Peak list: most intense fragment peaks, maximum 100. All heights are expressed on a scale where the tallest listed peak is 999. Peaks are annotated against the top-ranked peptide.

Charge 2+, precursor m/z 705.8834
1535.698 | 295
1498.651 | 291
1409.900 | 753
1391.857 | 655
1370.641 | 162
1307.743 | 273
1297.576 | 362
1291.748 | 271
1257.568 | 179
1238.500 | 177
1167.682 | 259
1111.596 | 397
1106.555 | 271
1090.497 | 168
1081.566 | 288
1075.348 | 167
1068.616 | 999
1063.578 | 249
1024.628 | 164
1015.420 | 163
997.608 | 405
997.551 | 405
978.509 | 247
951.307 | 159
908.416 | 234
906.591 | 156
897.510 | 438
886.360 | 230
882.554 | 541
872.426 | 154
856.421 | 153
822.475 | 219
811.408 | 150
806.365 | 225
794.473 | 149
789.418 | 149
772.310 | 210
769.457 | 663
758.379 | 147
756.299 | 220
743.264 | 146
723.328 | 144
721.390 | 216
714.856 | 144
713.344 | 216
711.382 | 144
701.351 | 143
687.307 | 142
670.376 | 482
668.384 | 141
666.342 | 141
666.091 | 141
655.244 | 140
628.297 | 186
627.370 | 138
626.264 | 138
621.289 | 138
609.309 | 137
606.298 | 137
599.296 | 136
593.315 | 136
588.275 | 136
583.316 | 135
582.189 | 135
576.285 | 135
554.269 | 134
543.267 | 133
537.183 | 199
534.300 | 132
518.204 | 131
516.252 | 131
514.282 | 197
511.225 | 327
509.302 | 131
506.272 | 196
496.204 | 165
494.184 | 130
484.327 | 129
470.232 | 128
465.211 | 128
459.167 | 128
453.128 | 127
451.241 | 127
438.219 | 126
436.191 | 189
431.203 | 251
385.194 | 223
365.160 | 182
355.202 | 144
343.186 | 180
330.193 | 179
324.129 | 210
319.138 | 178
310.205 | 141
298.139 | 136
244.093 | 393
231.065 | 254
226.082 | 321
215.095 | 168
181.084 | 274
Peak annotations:
226.082: b2-H2O
244.093: b2
330.193: y3
511.225: b5-H2O
514.282: y5
670.376: y6
769.457: y7
882.554: y8
897.510: b8
997.551: y9
1063.578: b10-H2O
1068.616: y10
1081.566: b10
1167.682: y11
1291.748: b12
Peptide candidates:
#1 ENVADLVRPSPLT - very high, 99%
PTMs: none | Chemical formula: C61H103N17O21 | Backbone bonds with an ion: 9 of 12 | Residues whose order the peaks leave open: E1-N2, P9-S10, P11-L12

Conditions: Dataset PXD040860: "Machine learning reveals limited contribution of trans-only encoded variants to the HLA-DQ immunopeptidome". The sample was prepared from Homo sapiens. Sample details: run type: fraction series; strain: IHW09013; material: HLA-homozygous B lymphoblastoid cells; medium: RPMI with 15% fetal bovine serum and sodium pyruvate; extract: HLA-DQ-bound peptides (SPVL3 antibody affinity eluate); fraction: RP-HPLC fraction 21. Digestion: none; peptides measured without protease treatment. Mass spectrometer used: TripleTOF 5600.